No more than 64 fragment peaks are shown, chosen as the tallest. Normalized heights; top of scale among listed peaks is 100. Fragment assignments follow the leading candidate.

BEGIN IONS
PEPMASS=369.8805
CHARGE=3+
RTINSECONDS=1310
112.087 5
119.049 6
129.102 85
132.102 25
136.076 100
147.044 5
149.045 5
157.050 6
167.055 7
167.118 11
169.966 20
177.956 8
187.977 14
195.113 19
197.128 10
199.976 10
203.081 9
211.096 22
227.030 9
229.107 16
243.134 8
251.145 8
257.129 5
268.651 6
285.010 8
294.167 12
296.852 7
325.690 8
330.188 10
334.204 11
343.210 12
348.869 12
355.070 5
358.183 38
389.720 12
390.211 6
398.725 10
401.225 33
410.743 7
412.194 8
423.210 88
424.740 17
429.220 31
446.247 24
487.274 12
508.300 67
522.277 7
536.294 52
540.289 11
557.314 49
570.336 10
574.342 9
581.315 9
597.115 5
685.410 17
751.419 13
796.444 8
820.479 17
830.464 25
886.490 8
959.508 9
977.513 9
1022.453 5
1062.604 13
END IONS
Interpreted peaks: 132.102 [y1]; 358.183 [b3]; 429.220 [b4]; 557.314 [b5]; 685.410 [b6]; 343.210 [b6 2+]; 424.740 [b7 2+]; 243.134 [y2-NH3]; 412.194 [b4-NH3]; 540.289 [b5-NH3]; 334.204 [b6-H2O 2+]; 830.464 [b7-H2O]; 959.508 [b8-NH3]; 330.188 [a3]; 401.225 [a4]; 112.087 [immonium R-NH3]; 136.076 [immonium Y]
Sequence: RSNAKKYQL
Posterior probability: 0.99
PTMs: none
Formula: C48H82N16O14
Calculated mass: 1106.6196 Da
Explained intensity: 36%
Bond coverage: 6 of 8
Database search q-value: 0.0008
Protein: Lon protease homolog 2, peroxisomal (LONP2, Q86WA8)
Taxon: Homo sapiens
Stretches of unproven order: R1-N3

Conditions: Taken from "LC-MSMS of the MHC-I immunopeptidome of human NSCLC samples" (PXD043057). Organism of origin: Homo sapiens. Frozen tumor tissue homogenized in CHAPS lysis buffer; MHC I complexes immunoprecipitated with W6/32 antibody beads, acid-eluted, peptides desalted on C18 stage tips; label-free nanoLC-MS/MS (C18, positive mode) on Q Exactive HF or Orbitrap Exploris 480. The workflow contained no protease digestion step.